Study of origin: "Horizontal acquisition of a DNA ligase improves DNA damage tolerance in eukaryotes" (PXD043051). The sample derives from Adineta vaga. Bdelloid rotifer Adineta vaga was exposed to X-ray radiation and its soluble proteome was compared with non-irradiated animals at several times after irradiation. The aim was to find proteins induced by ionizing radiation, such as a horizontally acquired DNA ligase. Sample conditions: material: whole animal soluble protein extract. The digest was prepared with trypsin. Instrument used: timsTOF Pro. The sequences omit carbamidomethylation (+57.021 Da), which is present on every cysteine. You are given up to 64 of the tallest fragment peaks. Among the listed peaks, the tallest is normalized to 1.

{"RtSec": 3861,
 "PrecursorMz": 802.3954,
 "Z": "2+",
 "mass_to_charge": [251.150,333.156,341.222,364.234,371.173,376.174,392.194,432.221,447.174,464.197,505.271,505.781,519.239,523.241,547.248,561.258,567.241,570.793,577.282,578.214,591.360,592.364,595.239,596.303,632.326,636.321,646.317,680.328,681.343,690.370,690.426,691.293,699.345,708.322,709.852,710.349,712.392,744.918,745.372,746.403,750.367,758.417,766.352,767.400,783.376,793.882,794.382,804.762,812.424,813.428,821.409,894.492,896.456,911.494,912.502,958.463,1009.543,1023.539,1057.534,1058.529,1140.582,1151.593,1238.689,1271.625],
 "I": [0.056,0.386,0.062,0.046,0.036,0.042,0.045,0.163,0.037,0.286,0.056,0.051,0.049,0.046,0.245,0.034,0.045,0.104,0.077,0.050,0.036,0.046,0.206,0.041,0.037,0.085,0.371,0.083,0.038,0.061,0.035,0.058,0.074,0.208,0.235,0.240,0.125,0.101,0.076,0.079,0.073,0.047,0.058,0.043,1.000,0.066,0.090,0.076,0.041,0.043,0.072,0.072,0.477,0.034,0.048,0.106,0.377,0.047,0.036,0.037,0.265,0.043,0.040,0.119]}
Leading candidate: NAFMMLIHVDQER (0.99)
Modifications: none | Elemental formula: C69H110N20O20S2 | Calculated monoisotopic mass: 1602.7647 Da | Precursor mass error: +7.2 ppm | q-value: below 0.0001 | Observed mass: 1602.776 Da
Assigned peaks: 432.22 is y3+, 547.25 is y4+, 646.32 is y5+, 783.38 is y6+, 392.19 is y6++, 896.46 is y7+, 1009.54 is y8+, 505.27 is y8++, 1140.58 is y9+, 570.79 is y9++, 1271.63 is y10+, 636.32 is y10++, 709.85 is y11++, 745.37 is y12++, 333.16 is b3+, 464.20 is b4+, 595.24 is b5+, 708.32 is b6+, 821.41 is b7+, 958.46 is b8+, 1057.53 is b9+, 766.35 is y6-NH3+, 447.17 is b4-NH3+, 578.21 is b5-NH3+, 691.29 is b6-NH3+, 567.24 is a5+, 680.33 is a6+, 793.88 is precursor-NH3++, 251.15 is IH internal, 364.23 is LIH internal, 376.17 is MML internal, 523.24 is FMML internal, 710.35 is y11++ isotope, 794.38 is precursor-NH3++ isotope, 1058.53 is b9+ isotope